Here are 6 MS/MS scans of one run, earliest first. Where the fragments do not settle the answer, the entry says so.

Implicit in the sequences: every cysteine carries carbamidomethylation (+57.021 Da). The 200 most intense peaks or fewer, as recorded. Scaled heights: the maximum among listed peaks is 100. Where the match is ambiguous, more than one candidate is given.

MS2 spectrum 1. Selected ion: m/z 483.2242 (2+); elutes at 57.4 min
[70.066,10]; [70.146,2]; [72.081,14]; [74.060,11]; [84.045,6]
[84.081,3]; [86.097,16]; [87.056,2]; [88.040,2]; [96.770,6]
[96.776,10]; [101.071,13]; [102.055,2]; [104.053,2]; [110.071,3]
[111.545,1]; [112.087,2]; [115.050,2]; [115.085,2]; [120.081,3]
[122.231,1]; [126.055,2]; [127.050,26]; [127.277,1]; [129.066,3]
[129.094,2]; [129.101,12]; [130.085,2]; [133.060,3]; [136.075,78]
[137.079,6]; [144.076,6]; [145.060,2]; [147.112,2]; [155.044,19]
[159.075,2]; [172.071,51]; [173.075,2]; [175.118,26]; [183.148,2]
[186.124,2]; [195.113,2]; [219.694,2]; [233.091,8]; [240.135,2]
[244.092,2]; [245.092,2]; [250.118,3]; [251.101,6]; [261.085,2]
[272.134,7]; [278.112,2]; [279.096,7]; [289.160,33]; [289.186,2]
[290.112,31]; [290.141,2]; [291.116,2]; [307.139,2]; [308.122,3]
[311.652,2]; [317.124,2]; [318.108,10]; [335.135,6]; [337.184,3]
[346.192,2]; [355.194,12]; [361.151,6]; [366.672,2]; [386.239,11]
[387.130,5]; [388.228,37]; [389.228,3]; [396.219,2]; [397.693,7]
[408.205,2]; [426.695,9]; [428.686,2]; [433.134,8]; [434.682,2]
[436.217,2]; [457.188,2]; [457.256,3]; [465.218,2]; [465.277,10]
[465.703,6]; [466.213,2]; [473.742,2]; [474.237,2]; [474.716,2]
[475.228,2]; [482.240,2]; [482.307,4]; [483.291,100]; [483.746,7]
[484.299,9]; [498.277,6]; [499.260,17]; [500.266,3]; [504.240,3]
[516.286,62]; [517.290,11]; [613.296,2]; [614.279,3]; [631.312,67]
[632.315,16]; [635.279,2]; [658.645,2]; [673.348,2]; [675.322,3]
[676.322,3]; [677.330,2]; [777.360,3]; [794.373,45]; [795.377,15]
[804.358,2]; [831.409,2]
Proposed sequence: GNYDQVNR
Certainty: 95%
Order not fixed by the main ion series: G1-N2
Ions assigned:
136.08,immonium Y
631.31,y5
516.29,y4
172.07,b2
794.37,y6
388.23,y3
289.16,y2
175.12,y1
155.04,b2-NH3
499.26,y4-NH3
632.32,y5 13C
795.38,y6 13C
72.08,immonium V
101.07,immonium Q
517.29,y4 13C
318.11,b3-NH3
433.13,b4-NH3
272.13,y2-NH3
397.69,y6(2+)
279.10,internal YD
144.08,a2
137.08,immonium Y 13C
498.28,y4-H2O
335.14,b3
84.05,immonium Q-NH3
251.10,internal YD-CO
614.28,y5-NH3
250.12,internal NY-CO
389.23,y3 13C
500.27,y4-NH3 13C
88.04,immonium D
307.14,a3
112.09,immonium R-NH3
613.30,y5-H2O
87.06,immonium N
244.09,internal DQ
173.08,b2 13C
317.12,b3-H2O
278.11,internal NY

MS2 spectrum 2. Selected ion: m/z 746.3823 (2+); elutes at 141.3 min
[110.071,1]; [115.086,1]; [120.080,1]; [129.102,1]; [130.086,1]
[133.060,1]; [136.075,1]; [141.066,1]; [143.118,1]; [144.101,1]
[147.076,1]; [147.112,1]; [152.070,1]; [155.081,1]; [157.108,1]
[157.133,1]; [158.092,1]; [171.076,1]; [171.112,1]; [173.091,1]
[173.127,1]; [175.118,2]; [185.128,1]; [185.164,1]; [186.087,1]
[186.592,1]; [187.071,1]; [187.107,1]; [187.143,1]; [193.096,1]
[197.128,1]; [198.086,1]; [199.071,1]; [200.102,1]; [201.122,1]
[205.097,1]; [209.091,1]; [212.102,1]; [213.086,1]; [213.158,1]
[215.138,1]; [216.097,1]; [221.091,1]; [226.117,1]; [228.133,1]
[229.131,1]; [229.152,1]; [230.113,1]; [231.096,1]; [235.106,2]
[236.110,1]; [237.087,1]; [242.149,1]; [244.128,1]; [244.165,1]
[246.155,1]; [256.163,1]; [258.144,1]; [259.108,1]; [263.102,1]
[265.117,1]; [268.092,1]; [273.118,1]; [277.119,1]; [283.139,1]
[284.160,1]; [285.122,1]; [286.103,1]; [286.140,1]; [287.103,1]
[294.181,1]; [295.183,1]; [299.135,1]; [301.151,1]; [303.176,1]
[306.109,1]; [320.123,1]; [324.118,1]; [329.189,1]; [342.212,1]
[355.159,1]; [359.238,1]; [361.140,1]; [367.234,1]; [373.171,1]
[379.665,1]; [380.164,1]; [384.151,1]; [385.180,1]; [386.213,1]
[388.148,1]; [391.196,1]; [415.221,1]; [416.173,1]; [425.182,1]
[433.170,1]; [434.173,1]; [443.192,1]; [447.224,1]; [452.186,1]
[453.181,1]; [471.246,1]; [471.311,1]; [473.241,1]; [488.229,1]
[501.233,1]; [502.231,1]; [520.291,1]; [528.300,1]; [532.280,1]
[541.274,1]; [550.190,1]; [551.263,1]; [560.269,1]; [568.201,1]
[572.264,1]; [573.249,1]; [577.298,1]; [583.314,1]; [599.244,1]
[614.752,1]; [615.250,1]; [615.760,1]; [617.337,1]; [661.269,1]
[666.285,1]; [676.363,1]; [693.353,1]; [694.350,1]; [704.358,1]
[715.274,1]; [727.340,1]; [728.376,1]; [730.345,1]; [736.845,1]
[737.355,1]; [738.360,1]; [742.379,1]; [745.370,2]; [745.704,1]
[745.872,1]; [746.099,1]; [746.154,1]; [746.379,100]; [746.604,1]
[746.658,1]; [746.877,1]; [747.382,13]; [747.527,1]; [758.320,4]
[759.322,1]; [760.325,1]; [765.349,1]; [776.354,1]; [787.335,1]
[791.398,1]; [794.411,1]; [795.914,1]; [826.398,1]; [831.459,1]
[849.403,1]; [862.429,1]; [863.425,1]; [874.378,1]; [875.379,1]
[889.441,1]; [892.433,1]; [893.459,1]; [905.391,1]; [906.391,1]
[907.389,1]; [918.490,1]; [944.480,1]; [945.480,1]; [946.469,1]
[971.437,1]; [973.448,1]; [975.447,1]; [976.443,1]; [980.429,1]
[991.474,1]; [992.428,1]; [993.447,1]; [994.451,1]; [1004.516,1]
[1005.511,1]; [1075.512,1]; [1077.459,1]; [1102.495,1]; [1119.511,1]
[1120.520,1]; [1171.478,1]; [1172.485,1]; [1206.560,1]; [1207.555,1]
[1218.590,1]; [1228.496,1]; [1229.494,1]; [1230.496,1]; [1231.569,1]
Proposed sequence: no peptide assigned

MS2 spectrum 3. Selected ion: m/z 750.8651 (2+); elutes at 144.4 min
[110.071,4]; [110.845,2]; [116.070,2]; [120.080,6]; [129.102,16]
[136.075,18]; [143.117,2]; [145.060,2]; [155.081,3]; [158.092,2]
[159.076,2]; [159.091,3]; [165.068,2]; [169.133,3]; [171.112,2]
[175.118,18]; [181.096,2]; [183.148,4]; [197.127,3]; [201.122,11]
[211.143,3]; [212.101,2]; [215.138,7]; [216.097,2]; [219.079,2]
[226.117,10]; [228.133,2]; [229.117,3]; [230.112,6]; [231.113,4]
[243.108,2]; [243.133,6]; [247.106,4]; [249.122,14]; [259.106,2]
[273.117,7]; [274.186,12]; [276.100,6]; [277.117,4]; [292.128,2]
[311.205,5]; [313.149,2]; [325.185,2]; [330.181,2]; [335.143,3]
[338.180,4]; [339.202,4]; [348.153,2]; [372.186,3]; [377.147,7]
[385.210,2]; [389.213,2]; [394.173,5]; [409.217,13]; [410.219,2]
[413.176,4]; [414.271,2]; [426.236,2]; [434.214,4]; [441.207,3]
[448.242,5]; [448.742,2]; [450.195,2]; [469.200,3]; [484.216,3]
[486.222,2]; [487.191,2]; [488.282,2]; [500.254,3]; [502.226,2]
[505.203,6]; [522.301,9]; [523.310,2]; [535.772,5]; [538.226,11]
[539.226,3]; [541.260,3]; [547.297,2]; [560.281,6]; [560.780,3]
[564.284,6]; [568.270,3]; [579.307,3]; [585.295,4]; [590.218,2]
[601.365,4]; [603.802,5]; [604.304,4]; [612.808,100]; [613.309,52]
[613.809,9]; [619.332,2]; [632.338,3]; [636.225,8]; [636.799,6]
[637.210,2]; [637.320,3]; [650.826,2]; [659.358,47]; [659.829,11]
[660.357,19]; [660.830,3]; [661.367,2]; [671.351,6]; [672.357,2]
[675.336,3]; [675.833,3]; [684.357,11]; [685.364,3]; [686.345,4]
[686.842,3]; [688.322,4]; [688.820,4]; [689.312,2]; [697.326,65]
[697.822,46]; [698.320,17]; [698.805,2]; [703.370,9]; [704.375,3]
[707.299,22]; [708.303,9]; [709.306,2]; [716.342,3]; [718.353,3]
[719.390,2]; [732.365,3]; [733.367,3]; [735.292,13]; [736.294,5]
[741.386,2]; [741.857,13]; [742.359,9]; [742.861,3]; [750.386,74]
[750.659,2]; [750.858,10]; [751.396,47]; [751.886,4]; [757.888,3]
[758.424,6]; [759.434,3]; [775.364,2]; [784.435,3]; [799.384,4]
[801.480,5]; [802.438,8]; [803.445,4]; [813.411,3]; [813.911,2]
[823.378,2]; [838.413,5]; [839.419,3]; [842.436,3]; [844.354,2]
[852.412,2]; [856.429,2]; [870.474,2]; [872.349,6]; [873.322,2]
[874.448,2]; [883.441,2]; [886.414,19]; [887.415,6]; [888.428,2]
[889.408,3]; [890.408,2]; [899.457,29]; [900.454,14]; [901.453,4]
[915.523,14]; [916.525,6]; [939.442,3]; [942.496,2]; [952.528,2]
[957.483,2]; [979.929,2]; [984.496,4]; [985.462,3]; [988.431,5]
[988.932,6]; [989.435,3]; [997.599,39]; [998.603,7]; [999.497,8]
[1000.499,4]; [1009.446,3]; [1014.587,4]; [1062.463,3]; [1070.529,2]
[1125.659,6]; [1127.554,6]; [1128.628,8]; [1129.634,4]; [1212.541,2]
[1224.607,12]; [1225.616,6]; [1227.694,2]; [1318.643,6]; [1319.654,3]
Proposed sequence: unassigned

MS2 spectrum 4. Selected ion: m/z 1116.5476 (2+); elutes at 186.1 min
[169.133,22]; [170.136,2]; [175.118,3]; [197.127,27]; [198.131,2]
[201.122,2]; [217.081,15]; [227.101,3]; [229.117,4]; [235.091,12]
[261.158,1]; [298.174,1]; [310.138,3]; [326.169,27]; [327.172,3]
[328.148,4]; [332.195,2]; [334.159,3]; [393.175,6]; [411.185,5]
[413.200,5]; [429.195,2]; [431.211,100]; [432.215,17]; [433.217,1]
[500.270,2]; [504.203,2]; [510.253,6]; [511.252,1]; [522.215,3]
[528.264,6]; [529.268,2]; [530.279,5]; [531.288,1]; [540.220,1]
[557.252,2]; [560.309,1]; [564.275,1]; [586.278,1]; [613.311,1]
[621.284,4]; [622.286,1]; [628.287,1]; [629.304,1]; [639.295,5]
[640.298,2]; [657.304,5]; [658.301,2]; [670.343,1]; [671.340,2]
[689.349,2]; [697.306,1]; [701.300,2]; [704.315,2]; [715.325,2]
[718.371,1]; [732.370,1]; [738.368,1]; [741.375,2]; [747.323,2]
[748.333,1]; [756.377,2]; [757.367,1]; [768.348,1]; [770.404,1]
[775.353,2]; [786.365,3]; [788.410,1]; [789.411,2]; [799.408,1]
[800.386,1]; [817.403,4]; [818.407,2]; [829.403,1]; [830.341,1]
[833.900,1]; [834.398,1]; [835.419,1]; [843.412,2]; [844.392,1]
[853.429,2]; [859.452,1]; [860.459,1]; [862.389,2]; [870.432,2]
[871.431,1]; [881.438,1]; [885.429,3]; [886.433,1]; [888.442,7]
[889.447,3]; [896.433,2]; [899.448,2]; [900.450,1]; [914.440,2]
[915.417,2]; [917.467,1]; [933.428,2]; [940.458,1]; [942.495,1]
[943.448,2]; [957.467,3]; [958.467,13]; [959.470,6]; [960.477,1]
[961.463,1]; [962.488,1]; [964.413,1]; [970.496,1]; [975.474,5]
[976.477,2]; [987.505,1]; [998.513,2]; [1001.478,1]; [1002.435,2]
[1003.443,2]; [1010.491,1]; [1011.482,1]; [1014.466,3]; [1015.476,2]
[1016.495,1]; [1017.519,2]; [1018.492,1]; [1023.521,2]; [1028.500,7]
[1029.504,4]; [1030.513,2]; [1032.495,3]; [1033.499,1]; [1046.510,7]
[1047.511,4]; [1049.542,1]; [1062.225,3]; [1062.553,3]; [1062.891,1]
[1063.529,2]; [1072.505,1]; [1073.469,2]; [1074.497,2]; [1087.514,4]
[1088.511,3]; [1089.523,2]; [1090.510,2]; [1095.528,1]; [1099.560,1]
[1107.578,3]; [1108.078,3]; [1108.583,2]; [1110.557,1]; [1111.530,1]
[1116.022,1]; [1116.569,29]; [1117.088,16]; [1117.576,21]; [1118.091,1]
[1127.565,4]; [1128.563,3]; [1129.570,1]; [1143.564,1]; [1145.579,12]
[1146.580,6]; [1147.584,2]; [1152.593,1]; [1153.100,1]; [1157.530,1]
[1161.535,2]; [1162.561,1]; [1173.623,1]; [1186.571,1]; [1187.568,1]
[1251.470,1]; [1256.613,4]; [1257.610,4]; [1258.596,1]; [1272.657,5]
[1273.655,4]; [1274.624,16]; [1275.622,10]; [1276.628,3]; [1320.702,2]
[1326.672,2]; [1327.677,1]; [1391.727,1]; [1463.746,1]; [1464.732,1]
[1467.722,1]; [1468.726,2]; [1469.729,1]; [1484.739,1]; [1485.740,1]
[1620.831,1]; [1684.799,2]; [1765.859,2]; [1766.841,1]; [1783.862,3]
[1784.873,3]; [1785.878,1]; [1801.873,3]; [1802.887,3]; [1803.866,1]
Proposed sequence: unassigned

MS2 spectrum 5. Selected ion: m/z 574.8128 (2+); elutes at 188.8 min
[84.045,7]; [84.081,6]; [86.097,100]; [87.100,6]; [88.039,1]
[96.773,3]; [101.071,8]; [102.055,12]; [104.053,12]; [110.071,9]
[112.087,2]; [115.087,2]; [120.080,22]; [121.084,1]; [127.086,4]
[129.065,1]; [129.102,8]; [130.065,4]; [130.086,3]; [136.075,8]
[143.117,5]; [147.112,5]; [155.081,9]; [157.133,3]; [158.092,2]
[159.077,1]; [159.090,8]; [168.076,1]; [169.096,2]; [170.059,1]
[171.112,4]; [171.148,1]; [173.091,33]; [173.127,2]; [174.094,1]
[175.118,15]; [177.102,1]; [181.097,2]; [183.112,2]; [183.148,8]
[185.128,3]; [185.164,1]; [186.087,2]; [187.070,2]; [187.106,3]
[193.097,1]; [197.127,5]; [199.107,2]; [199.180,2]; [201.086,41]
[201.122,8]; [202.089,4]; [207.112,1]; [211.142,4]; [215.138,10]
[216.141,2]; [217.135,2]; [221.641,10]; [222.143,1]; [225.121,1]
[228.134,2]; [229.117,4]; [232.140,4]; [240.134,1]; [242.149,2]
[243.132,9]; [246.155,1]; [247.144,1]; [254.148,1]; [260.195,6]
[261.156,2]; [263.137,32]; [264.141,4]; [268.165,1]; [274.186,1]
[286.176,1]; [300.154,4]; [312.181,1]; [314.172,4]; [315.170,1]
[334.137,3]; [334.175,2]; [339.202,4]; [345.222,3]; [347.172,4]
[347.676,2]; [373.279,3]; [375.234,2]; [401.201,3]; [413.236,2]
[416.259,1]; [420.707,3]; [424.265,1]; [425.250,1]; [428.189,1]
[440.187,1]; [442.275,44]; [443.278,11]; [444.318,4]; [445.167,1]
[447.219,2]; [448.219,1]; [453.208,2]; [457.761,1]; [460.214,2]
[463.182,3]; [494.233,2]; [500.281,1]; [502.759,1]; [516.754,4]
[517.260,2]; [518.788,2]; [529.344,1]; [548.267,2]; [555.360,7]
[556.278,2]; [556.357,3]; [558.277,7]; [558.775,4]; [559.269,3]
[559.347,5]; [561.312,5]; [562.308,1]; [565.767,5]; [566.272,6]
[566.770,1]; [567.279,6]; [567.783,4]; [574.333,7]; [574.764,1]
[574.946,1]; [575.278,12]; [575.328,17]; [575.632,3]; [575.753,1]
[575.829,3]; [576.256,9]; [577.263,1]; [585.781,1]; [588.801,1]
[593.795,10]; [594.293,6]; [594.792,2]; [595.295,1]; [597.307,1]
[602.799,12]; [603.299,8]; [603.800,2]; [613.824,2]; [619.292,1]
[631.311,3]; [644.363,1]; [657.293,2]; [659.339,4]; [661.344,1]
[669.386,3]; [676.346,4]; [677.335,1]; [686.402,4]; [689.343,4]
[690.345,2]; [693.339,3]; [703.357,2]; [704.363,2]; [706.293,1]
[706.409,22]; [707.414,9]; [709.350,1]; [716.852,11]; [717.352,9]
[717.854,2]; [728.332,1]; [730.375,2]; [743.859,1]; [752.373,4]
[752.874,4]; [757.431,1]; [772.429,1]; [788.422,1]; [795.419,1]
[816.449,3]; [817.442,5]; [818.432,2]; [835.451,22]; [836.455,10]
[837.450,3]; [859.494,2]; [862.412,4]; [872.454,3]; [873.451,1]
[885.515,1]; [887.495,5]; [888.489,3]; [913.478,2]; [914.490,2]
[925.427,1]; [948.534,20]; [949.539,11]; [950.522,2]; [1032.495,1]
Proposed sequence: AEIEFDALLK
Certainty: 99%
Order not fixed by the main ion series: A1-E2
Ions assigned:
86.10,immonium L/I
201.09,b2
173.09,a2
835.45,y7
120.08,immonium F
706.41,y6
948.53,y8
102.06,immonium E
949.54,y8 13C
836.46,y7 13C
707.41,y6 13C
129.10,y1-H2O
84.05,immonium E-H2O
260.20,y2
87.10,immonium L/I 13C
84.08,immonium K-NH3
147.11,y1
559.35,y5
817.44,y7-H2O
444.32,y4
300.15,internal DAL
202.09,b2 13C
314.17,b3
334.14,internal FDA
463.18,internal EFDA
130.09,y1-NH3
373.28,y3
818.43,y7-NH3
447.22,internal FDAL
413.24,internal DALL
174.09,a2 13C
286.18,a3
121.08,immonium F 13C
88.04,immonium D
448.22,internal FDAL 13C

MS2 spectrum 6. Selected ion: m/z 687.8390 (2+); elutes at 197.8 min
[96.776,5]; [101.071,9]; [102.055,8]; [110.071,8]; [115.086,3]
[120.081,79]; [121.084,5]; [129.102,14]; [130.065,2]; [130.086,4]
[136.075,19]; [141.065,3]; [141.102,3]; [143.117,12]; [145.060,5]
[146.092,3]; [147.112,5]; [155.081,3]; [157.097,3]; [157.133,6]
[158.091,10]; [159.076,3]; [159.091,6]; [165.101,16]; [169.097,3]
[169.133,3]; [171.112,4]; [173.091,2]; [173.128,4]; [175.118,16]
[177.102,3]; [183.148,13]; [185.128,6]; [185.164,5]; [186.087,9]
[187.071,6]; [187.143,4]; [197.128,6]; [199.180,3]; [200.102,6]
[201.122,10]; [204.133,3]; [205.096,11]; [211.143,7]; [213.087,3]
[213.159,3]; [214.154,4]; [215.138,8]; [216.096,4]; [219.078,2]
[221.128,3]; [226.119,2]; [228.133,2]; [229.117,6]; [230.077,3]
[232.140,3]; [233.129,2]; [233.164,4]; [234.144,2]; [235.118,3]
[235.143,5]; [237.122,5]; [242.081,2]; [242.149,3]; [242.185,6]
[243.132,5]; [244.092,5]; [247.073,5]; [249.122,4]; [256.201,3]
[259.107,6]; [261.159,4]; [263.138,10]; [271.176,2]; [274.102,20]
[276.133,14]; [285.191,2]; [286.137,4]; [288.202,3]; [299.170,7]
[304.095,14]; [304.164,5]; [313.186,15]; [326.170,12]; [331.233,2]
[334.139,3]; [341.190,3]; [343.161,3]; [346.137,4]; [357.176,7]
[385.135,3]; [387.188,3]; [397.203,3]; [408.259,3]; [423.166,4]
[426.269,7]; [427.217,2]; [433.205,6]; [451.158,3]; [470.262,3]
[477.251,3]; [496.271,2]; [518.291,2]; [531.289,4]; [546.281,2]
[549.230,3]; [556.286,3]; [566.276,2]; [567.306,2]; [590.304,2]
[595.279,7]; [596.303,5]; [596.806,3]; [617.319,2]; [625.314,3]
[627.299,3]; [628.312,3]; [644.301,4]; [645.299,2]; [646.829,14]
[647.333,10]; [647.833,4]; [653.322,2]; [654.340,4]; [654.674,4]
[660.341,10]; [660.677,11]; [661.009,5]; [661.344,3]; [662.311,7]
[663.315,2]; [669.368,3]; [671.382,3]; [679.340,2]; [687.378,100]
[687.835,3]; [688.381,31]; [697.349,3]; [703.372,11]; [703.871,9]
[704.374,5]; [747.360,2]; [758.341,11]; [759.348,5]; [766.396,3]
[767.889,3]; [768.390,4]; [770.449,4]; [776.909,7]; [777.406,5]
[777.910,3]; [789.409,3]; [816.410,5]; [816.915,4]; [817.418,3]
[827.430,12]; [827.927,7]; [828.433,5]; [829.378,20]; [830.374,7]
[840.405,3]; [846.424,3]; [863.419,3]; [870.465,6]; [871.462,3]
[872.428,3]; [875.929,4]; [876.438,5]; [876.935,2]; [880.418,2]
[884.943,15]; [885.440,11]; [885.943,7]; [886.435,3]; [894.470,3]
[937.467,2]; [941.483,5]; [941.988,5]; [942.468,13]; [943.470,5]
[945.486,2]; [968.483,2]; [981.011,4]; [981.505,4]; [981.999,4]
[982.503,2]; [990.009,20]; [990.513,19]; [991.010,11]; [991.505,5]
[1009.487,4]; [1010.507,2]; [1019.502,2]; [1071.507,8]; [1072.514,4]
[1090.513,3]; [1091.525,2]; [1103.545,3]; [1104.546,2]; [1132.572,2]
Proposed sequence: FGVEIAYSFEGR
Certainty: 90%
Order not fixed by the main ion series: F1-G2, S8-E10
Ions assigned:
120.08,immonium F
829.38,y7
136.08,immonium Y
175.12,y1
942.47,y8
205.10,b2
758.34,y6
158.09,y1-NH3
102.06,immonium E
1071.51,y9
830.37,y7 13C
595.28,y5
433.21,b4
121.08,immonium F 13C
943.47,y8 13C
304.16,b3
759.35,y6 13C
286.14,internal GVE
1072.51,y9 13C
334.14,internal FEG
687.84,precursor(2+)
177.10,a2
232.14,y2
617.32,b6

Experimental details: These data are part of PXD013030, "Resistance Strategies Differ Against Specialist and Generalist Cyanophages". Recorded for this sample: organism: Synechococcus; treatment: cyanophage infection. The proteins had been digested by trypsin. Fragmentation was carried out by HCD, with Q Exactive as the instrument.